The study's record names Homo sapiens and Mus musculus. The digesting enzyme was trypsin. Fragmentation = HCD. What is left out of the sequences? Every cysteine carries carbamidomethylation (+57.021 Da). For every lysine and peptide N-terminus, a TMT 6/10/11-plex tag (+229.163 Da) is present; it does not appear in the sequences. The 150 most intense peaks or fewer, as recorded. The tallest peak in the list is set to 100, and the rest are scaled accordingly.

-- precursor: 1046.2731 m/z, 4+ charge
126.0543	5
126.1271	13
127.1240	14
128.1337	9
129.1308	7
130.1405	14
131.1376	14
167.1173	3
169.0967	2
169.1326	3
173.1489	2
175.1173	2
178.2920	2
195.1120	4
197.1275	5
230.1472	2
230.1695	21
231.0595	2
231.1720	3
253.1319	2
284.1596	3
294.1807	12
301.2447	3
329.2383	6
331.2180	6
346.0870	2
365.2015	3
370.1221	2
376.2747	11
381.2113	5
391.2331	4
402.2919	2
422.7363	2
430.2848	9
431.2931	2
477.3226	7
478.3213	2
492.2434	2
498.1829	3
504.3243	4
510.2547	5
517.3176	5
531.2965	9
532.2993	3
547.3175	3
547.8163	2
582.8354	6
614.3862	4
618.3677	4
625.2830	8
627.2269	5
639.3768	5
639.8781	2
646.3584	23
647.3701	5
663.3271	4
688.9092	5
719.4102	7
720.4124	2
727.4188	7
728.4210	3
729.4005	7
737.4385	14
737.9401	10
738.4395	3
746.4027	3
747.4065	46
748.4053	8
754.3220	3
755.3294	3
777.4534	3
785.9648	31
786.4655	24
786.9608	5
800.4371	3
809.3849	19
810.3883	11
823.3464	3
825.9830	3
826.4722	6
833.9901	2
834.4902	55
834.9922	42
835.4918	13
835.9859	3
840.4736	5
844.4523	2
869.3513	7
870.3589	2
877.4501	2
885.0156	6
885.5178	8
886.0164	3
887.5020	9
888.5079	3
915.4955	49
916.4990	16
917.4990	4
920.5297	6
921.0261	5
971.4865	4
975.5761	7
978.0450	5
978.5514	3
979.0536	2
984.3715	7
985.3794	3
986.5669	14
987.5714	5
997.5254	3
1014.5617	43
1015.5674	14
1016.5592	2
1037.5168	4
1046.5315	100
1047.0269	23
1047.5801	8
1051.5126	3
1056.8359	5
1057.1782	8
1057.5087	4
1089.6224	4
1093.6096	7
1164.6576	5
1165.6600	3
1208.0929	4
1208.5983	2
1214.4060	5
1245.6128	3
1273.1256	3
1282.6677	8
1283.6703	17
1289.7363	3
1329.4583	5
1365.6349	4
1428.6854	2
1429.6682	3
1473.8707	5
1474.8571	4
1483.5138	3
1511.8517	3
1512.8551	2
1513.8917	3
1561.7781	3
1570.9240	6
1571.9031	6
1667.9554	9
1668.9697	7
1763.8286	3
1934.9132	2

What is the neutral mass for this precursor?
4181.063 Da, obtained as 4 × (m/z − 1.00728).

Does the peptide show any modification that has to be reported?
No.

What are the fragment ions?
126.1271 [tag reporter], 127.1240 [tag reporter], 128.1337 [tag reporter], 129.1308 [tag reporter], 130.1405 [tag reporter], 131.1376 [tag reporter], 167.1173 [internal PP-CO], 169.0967 [internal PA], 169.1326 [internal VP-CO], 195.1120 [internal PP], 197.1275 [internal VP], 230.1695 [tag ion], 231.0595 [internal DD], 231.1720 [tag ion M+1], 284.1596 [internal PVS], 294.1807 [internal VPP], 331.2180 [b1], 346.0870 [internal DDD], 376.2747 [y1], 381.2113 [internal PPVS], 391.2331 [internal PPPV], 402.2919 [a2], 430.2848 [b2], 477.3226 [y2], 478.3213 [y2 M+1], 510.2547 [internal PPVSE], 517.3176 [b3], 547.3175 [y7(2+)], 547.8163 [y7(2+) M+1], 582.8354 [y8(2+)], 614.3862 [y3], 618.3677 [a4], 625.2830 [internal PPVSED], 639.3768 [y9(2+)], 639.8781 [y9(2+) M+1], 646.3584 [b4], 688.9092 [y10(2+)], 719.4102 [a5], 720.4124 [a5 M+1], 729.4005 [b5-H2O], 737.4385 [y11(2+)], 737.9401 [y11(2+) M+1], 738.4395 [y11(2+) M+2], 747.4065 [b5], 748.4053 [b5 M+1], 777.4534 [y12-NH3(2+)], 785.9648 [y12(2+)], 786.4655 [y12(2+) M+1], 786.9608 [y12(2+) M+2], 825.9830 [y13-NH3(2+)], 834.4902 [y13(2+)], 834.9922 [y13(2+) M+1], 835.4918 [y13(2+) M+2], 835.9859 [y13(2+) M+3], 840.4736 [y5], 844.4523 [b6], 885.0156 [y14(2+)], 885.5178 [y14(2+) M+1], 886.0164 [y14(2+) M+2], 887.5020 [a7], 888.5079 [a7 M+1], 915.4955 [b7], 916.4990 [b7 M+1], 917.4990 [b7 M+2], 920.5297 [y15(2+)], 921.0261 [y15(2+) M+1], 978.0450 [y16(2+)], 978.5514 [y16(2+) M+1], 979.0536 [y16(2+) M+2], 986.5669 [a8], 987.5714 [a8 M+1], 1014.5617 [b8], 1015.5674 [b8 M+1], 1056.8359 [y27(3+)], 1057.1782 [y27(3+) M+1], 1057.5087 [y27(3+) M+2], 1093.6096 [b9-H2O], 1164.6576 [y8], 1165.6600 [y8 M+1], 1208.0929 [y20(2+)], 1208.5983 [y20(2+) M+1], 1289.7363 [b11-H2O], 1429.6682 [y24-NH3(2+)], 1473.8707 [y11], 1570.9240 [y12]

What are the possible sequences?
TVSETPAVPPVSEDEDDDDDATPPPVIAPRPEHTK
P(correct): 99%

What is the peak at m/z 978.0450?
The ion observed at m/z 978.0450 is y16(2+). It represents the last 16 residues (DATPPPVIAPRPEHTK), charge 2+.